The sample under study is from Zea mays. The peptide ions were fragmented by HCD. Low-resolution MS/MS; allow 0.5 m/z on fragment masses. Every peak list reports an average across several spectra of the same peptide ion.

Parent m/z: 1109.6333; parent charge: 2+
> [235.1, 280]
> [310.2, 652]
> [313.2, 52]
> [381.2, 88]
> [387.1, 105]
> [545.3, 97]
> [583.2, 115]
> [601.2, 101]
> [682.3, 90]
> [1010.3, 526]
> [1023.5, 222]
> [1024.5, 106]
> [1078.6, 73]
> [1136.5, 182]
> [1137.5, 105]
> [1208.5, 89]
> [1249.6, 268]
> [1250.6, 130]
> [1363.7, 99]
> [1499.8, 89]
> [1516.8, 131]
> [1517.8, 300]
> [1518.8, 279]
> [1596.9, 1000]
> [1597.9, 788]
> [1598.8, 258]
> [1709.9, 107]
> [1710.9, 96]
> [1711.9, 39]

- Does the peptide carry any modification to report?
  Negative.

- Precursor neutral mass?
  The value is 2217.252 Da, the product of (m/z − 1.00728) and 2.

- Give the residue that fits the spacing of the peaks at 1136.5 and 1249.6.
  Subtraction gives 113.1, which matches the residue mass of leucine or isoleucine (L/I) (113.1).

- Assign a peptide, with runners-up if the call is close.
  AQPVLLPHLLLSYVEQLER
Reliability: secure, 99%

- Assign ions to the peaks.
  545.3 is y(4); 1023.5 is y(8); 1136.5 is y(9); 1249.6 is y(10); 682.3 is y(11)²⁺; 1499.8 is y(12); 1596.9 is y(13); 1709.9 is y(14); 1010.3 is y(17)²⁺; 1024.5 is y(8) 13C; 1137.5 is y(9) 13C; 1250.6 is y(10) 13C; 1597.9 is y(13) 13C; 1710.9 is y(14) 13C

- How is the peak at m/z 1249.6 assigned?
  The annotation at m/z 1249.6 is y(10), which stands for the last 10 residues (LLSYVEQLER), charge 1+.